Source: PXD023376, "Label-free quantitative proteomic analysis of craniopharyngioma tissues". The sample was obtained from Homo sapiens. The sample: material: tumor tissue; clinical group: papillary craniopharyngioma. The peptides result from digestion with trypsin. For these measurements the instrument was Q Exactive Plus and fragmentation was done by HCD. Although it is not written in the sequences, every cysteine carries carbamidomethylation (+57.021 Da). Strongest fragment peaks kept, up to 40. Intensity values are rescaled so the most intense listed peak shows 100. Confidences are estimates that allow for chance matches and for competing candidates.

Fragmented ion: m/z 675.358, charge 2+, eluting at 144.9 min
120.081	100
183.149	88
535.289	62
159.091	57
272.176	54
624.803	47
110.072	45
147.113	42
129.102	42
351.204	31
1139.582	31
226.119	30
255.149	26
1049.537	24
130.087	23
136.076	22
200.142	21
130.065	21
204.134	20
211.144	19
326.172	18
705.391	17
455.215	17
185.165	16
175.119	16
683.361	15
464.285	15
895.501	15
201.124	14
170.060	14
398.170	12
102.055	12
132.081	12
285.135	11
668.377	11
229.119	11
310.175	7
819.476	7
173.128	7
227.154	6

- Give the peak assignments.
  147.113: y1+ +K | 204.134: y2+ +G | 351.204: y3+ +F | 464.285: y4+ +L | 668.377: y6+ +GF | 895.501: y8+ +VQ | 1139.582: y10+ +DE | 211.144: b2+ +PI | 326.172: b3+ +D | 455.215: b4+ +E | 129.102: y1-H2O+ | 130.087: y1-NH3+ | 183.149: a2+ | 201.124: internal ID-CO | 229.119: internal ID | 102.055: imm E | 120.081: imm F

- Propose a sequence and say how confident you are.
  PIDEVQGFLFGK
Assignment confidence: very strong

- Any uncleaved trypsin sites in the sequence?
  There are none.

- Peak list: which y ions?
  y1, y2, y3, y4, y6, y8 and y10.